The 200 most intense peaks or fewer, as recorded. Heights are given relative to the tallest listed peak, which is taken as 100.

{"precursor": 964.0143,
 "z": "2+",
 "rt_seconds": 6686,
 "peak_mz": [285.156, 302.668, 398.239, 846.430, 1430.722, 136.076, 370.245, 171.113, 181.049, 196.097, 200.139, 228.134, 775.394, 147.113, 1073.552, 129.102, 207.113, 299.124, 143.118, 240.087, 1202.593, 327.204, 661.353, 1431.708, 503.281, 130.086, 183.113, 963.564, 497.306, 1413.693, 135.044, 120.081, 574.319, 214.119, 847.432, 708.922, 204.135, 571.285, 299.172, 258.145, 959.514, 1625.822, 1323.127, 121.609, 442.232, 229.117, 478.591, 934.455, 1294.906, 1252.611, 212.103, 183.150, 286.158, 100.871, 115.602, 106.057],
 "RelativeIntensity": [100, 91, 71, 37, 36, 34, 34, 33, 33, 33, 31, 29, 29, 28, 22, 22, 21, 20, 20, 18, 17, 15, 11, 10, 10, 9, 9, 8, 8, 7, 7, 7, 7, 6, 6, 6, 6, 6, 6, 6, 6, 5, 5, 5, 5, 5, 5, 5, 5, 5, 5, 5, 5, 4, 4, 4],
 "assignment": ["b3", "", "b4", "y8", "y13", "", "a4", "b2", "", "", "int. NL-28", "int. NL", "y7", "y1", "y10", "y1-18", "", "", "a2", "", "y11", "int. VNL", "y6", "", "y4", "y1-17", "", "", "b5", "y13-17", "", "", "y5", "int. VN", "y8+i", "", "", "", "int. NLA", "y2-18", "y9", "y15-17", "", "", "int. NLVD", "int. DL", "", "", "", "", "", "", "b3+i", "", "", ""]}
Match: AVNLVDLENLANSANLEK
Assignment confidence: very strong
Elemental formula: C82H139N23O30
Theoretical neutral mass: 1926.0058 Da
Explained intensity: 63%
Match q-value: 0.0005

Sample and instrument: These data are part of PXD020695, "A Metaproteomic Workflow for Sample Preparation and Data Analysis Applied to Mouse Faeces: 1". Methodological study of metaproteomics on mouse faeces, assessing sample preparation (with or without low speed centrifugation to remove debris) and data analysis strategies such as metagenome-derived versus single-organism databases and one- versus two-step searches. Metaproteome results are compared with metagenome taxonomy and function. Experimental condition: organism: mouse gut metagenome; material: faeces. Protease for the digest: trypsin. Instrument: Q Exactive HF; fragmentation: HCD.